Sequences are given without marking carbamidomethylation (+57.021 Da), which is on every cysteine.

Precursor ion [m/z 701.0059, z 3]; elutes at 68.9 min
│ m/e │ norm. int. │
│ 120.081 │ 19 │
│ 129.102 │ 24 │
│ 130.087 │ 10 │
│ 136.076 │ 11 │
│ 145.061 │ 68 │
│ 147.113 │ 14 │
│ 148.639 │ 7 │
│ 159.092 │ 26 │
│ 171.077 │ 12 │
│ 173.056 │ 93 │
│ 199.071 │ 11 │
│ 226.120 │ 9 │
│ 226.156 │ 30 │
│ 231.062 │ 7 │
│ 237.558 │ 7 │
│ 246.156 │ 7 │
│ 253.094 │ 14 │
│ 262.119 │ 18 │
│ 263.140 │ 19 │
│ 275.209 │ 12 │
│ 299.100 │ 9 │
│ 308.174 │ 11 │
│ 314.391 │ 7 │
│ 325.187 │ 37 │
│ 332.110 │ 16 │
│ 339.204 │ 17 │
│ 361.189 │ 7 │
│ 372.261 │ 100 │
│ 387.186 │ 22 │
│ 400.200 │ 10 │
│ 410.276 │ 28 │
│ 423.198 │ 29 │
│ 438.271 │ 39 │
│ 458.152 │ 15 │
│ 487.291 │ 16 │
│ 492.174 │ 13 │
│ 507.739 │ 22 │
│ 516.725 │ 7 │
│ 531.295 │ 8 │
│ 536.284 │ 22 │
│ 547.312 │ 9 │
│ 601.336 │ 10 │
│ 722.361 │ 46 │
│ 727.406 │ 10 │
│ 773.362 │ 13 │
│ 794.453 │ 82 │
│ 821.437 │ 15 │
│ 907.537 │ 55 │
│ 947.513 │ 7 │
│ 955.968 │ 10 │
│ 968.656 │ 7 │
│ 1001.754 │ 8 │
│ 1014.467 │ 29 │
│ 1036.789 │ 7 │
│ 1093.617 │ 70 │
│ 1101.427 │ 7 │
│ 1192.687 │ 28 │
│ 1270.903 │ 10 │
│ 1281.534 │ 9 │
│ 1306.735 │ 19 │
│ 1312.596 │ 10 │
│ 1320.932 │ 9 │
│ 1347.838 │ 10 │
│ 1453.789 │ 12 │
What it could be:
* [Carbamyl]-ESGTDDFNVWIGLHDPKK | very strong, 99%
Chemical formula: C93H137N25O31
Backbone bonds with an ion: 11 of 17
Observed mass: 2099.996 Da
Residues whose order the peaks leave open: S2-D6, G12-H14
What each peak is: 147.113 y1 | 275.209 y2 | 372.261 y3 | 487.291 y4 | 794.453 y7 | 907.537 y8 | 1093.617 y9 | 547.312 y9(2+) | 1192.687 y10 | 1306.735 y11 | 1453.789 y12 | 727.406 y12(2+) | 173.056 b1 | 129.102 y1-18 | 130.087 y1-17 | 955.968 y17-18(2+) | 299.100 b3-18 | 145.061 a1 | 226.156 int. PK | 231.062 int. DD | 253.094 int. HD | 262.119 int. FN | 308.174 int. GLH | 332.110 int. TDD | 361.189 int. FNV | 400.200 int. NVW | 423.198 int. GLHD | 492.174 int. DDFN | 120.081 imm(F) | 159.092 imm(W)

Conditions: The specimen is from Homo sapiens. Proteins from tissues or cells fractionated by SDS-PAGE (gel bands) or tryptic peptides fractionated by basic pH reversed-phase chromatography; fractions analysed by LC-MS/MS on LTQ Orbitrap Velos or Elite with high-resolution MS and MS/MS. Sample details: clinical group: histologically normal; time: adult; material: pancreas; extract: basic reversed-phase peptide fractionation; method: basic reversed-phase fractionation, LTQ Orbitrap Elite; fraction: 16. Proteolysis: trypsin. Fragmented by HCD.